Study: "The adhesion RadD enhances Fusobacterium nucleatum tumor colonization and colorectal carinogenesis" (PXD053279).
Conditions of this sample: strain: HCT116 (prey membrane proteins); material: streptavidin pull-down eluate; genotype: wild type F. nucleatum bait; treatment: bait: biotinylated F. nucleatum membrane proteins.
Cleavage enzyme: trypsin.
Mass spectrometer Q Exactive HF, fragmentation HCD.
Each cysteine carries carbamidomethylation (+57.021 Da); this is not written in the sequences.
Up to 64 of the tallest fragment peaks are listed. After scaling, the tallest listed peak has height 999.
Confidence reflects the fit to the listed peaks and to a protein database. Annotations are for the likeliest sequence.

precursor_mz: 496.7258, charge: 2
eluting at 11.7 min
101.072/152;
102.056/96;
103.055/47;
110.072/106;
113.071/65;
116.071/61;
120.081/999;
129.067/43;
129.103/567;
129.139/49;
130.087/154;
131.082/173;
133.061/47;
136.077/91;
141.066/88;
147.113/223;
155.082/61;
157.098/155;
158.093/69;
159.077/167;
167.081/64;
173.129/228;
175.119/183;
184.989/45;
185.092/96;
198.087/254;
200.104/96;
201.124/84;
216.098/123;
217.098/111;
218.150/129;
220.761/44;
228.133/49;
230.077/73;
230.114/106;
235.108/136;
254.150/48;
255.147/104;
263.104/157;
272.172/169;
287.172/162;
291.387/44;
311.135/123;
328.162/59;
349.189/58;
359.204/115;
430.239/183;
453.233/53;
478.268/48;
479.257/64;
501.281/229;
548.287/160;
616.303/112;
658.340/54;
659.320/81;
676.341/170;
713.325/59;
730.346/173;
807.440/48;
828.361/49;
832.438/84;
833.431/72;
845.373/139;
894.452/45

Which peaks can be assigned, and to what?
120.081 F immonium, 158.093 y1-17, 175.119 y1, 230.114 internal-AAS, 235.108 a2, 255.147 y2-17, 263.104 b2, 272.172 y2, 359.204 y3, 430.239 y4, 501.281 y5, 616.303 y6, 713.325 y7-17, 730.346 y7, 828.361 y8-17, 845.373 y8

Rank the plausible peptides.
{"FDNDAASPR": "99%"}